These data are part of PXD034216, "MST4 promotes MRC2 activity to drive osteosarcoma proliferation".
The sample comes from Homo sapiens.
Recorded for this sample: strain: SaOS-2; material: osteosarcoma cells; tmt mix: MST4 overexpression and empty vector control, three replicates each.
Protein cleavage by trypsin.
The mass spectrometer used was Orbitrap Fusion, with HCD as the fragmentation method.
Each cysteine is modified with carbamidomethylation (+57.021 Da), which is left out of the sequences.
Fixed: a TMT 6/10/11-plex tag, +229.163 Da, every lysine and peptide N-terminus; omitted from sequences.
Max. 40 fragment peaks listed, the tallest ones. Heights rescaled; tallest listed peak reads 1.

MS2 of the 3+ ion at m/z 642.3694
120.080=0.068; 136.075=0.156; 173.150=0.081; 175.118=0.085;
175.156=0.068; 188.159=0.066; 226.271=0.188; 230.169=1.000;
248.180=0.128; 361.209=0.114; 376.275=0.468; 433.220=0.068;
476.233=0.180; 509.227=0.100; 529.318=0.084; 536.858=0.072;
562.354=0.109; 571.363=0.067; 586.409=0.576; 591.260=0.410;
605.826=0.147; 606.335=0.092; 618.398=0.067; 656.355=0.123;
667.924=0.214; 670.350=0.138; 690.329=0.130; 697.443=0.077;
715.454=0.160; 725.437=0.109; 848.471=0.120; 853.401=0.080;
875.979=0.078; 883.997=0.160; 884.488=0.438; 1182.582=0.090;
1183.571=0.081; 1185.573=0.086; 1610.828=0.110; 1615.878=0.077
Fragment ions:
- y1, 376.275
- y3, 586.409
- y4, 715.454
- y5^2, 536.858
- y6^2, 618.398
- y7^2, 667.924
- y8^2, 725.437
- b1, 361.209
- b2, 476.233
- b3, 591.260
- b4, 690.329
- b5, 853.401
- b6^2, 605.826
- b7^2, 670.350
- y4-H2O, 697.443
- imm(Y), 136.075
- intact tag, 230.169
First choice: MDDVYKEPLK [0.99]
PTMs: only the fixed ones
Chemical formula: C79[13C]12H148N15[15N]3O24S
Monoisotopic mass: 1924.0948 Da
Intensity explained: 61%
Bonds covered: 8 of 9
Protein: Disintegrin and metalloproteinase domain-containing protein 9 (ADAM9, Q13443)
Position in protein: 165-174